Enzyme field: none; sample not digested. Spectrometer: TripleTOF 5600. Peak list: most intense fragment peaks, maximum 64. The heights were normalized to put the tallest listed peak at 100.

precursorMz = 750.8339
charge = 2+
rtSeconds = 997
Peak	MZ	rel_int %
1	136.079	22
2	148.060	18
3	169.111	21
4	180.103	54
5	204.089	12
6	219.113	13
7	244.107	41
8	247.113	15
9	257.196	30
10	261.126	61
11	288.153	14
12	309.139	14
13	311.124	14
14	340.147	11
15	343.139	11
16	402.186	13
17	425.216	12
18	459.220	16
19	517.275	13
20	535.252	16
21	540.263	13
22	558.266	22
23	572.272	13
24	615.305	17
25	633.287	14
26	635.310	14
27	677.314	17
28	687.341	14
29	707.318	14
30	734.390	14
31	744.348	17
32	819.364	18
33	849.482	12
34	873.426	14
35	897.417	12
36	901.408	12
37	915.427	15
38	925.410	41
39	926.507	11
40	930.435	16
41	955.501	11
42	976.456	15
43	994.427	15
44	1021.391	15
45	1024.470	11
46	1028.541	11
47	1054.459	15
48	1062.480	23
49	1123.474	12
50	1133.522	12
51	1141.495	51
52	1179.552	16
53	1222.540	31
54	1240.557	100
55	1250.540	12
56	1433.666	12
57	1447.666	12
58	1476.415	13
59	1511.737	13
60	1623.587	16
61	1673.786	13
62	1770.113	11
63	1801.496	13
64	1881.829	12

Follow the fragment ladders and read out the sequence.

Since the precursor at m/z 750.8339 has charge 2+, its neutral mass is 1499.653 Da.

y series (read from the C-terminus; start 19.018, water plus a proton):
y1 148.060: +129.042 = E
y2 311.124: +163.064 = Y
y(n) 925.410: +614.286 = a gap, not read here
y(n) 1054.459: +129.049 = E
y(n) 1141.495: +87.036 = S
y(n) 1240.557: +99.062 = V
Intact peptide (MH+) less the final y ion: 260.10 = perhaps L/I + M(+15.99), or P + Y (order unknown)

In the b series, reading runs from the N-terminus and begins at a proton (1.007):
b2 261.126: +260.119 = perhaps L/I + M(+15.99), or P + Y (order unknown)
b(n) 633.287: +372.161 = perhaps W + W
b(n) 819.364: +186.077 = W
b(n) 1062.480: +243.116 = perhaps D + K, or G + W, or R + S (order unknown)
b(n) 1133.522: +71.042 = A
How far from the last b ion to MH+ minus water? 349.13 = perhaps W + Y (order unknown)

Joining the ladders at b 633.287 and y 925.410: 57.03 = G
Joining the ladders at b 1133.522 and y 311.124: 57.02 = G

What the steps support is <gap 260.119>VSEGW<gap 243.116>AGYE; they leave the rest open.

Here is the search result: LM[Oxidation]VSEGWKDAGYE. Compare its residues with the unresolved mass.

260.119 Da is LM[Oxidation], whose residues add up to 260.119.
243.116 Da is KD, whose residues add up to 243.122.
Peptide mass: 1499.660 Da (calculated).

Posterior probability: 99%
Peak identities: 148.060 [y1], 261.126 [b2], 311.124 [y2], 558.266 [b5-H2O], 633.287 [b6], 677.314 [b12^2], 819.364 [b7], 925.410 [y8], 930.435 [b8-NH3], 1054.459 [y9], 1062.480 [b9], 1123.474 [y10-H2O], 1133.522 [b10], 1141.495 [y10], 1222.540 [y11-H2O], 1240.557 [y11]